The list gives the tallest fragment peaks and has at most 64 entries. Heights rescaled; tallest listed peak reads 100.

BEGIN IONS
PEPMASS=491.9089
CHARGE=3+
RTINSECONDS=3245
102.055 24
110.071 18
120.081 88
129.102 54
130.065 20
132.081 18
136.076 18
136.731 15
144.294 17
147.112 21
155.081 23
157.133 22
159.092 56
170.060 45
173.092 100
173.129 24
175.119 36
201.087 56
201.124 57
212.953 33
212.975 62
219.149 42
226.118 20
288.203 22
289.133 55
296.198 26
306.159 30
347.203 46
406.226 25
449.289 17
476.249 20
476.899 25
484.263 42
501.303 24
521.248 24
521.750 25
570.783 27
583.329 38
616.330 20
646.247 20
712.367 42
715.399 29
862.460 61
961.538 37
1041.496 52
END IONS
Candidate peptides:
- WFVDDVEVHTAR (secure, 99%)
Modifications: none
Theoretical neutral mass: 1472.7048 Da
Intensity explained: 36%
Bonds covered: 8 of 11
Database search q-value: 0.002
Peptide ends: one end was not made by the enzyme
Order taken from the database: W1-F2, T10-A11
Peak annotations:
102.055 imm. E
110.071 imm. H
120.081 imm. F
159.092 imm. W
175.119 y(1)+
306.159 a(2)+
347.203 y(3)+
406.226 y(7)++
484.263 y(4)+
521.248 y(9)++
521.750 y(9)++ iso1
570.783 y(10)++
583.329 y(5)+
712.367 y(6)+
1041.496 y(9)+

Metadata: Sample species: Bos taurus. Experimental condition: strain: German Holstein; material: kidney cortex and medulla; medium: total mixed ration, 15% crude protein. Peptides were generated by digestion with trypsin. Note that the instrument was Q Exactive HF.